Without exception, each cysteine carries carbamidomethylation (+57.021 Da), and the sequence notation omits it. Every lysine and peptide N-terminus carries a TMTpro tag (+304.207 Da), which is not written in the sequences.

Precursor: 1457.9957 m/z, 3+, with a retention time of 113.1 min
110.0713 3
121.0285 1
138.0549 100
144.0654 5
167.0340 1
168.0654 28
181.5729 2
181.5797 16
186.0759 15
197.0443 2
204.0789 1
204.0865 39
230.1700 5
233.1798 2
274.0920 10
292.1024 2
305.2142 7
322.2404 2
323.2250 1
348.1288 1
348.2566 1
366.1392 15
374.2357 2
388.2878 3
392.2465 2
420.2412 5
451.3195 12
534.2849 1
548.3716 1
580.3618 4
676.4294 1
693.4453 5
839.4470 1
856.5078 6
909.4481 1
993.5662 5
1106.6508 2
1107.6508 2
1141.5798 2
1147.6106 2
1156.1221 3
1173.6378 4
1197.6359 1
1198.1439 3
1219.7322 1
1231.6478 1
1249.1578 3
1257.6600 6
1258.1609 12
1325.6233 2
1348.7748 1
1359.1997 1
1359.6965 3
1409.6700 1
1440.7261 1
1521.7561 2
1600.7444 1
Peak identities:
451.3195  y1
580.3618  y2
693.4453  y3
856.5078  y4
993.5662  y5
1106.6508  y6
1219.7322  y7
1348.7748  y8
420.2412  b1
534.2849  b2
392.2465  a1
138.0549  oxonium HexNAc fragment
144.0654  oxonium HexNAc fragment
168.0654  oxonium HexNAc-2H2O
186.0759  oxonium HexNAc-H2O
204.0865  oxonium HexNAc
366.1392  oxonium HexHexNAc
1156.1221  Y0 2+
1257.6600  Y1 2+
1359.1997  Y2 2+
110.0713  H immonium
305.2142  whole tag
1107.6508  y6 13C
1258.1609  Y1 2+ 13C
1359.6965  Y2 2+ 13C
Putative IDs:
1. DNATQEEILHYLEK with an N-glycan of about 2061 Da, composition not settled | 90%
Measured neutral mass: 4370.965 Da

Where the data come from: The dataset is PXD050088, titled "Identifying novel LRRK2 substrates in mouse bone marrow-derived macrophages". Organism(s): Mus musculus. Recorded for this sample: material: bone marrow-derived macrophages. Protein digestion was performed with trypsin. Spectra were acquired by HCD fragmentation; the instrument was Orbitrap Eclipse.